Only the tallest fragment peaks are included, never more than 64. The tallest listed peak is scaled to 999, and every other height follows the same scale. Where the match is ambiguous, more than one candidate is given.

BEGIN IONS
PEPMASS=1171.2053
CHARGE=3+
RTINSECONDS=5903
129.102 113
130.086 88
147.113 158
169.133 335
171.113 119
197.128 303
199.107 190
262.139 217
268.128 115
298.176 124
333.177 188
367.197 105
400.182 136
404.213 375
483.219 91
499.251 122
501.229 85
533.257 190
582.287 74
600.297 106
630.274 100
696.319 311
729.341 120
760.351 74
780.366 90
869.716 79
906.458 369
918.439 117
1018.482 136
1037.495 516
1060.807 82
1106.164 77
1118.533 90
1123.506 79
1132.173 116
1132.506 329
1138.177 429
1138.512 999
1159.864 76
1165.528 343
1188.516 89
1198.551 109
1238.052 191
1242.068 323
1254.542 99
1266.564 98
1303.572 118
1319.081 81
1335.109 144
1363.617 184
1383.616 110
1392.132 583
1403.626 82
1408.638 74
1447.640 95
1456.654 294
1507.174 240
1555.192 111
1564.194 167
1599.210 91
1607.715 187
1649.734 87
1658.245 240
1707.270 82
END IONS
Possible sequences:
1) VPTSNTEGGWSC[Carbamidomethyl]SLAEYIRHNDMPIYEAADK 0.99
Molecular formula: C151H227N41O52S2; Calculated monoisotopic mass: 3510.5820 Da; Error: +3.4 ppm; Bonds covered: 25 of 30; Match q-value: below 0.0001
What each peak is: 147.11 [y1], 262.14 [y2], 333.18 [y3], 404.21 [y4], 533.26 [y5], 696.32 [y6], 906.46 [y8], 1037.50 [y9], 1266.56 [y11], 1403.63 [y12], 780.37 [y13++], 918.44 [y15++], 1018.48 [y17++], 1118.53 [y19++], 1198.55 [y20++], 1242.07 [y21++], 1335.11 [y22++], 1363.62 [y23++], 1392.13 [y24++], 1456.65 [y25++], 1507.17 [y26++], 1564.19 [y27++], 1607.72 [y28++], 1658.25 [y29++], 1138.18 [y30+++], 197.13 [b2], 298.18 [b3], 499.25 [b5], 600.30 [b6], 729.34 [b7], 1238.05 [b22++], 1303.57 [b23++], 1408.64 [b25++], 129.10 [y1-H2O], 130.09 [y1-NH3], 1383.62 [y24-NH3++], 1447.64 [y25-H2O++], 1555.19 [y27-H2O++], 1599.21 [y28-NH3++], 1649.73 [y29-NH3++], 367.20 [b4-H2O], 582.29 [b6-H2O], 169.13 [a2], 1165.53 [p-NH3+++], 171.11 [int. PT-CO], 199.11 [int. PT], 400.18 [int. PTSN], 501.23 [int. PTSNT], 630.27 [int. PTSNTE], 1138.51 [y30+++ 13C]

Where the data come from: Proteolysis: trypsin. Recorded with HCD fragmentation (instrument: Orbitrap Exploris 480).